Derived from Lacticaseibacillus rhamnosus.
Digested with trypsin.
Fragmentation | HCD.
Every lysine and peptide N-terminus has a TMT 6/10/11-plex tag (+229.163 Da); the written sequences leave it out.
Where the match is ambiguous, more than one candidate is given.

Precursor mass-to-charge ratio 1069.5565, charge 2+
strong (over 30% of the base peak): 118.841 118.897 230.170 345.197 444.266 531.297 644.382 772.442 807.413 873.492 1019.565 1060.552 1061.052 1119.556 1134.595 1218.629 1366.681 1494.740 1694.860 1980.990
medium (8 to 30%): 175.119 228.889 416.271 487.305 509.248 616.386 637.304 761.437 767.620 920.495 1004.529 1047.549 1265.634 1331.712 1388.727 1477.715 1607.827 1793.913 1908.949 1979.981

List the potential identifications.
1. DVSLQTMDVLGLQNYGR, 0.99

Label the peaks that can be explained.
mz,ion
345.20,b1
1019.57,y9
1119.56,b8
1061.05,p-NH3^2
444.27,b2
531.30,b3
772.44,b5
644.38,b4
1060.55,p-H2O^2
1494.74,y13
1366.68,y12
1694.86,y15
230.17,cleaved tag
873.49,b6
1218.63,b9
807.41,y7
1134.60,y10
1793.91,y16
1331.71,b10
1607.83,y14
1265.63,y11
416.27,a2
920.50,y8
637.30,y5
1004.53,b7
175.12,y1
616.39,a4
1477.72,y13-NH3
1388.73,b11
509.25,y4

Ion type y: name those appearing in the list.
y1, y4, y5, y7, y8, y9, y10, y11, y12, y13, y14, y15 and y16.